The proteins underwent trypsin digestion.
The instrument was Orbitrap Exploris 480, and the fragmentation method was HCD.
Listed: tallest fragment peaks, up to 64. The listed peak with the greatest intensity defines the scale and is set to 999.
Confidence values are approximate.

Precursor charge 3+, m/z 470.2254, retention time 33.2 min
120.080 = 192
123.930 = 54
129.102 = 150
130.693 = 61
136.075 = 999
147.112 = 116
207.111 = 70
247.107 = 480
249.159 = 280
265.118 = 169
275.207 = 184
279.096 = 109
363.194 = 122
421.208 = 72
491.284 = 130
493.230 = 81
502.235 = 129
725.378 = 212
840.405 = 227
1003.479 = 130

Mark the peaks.
147.11 -> y1, 275.21 -> y2, 491.28 -> y4, 725.38 -> y6, 363.19 -> y6(2+), 840.41 -> y7, 1003.48 -> y8, 502.24 -> y8(2+), 129.10 -> y1-H2O, 493.23 -> y8-H2O(2+), 265.12 -> a2, 279.10 -> int YD, 120.08 -> F immonium, 136.08 -> Y immonium

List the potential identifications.
EYLYDSFTDKK [0.99]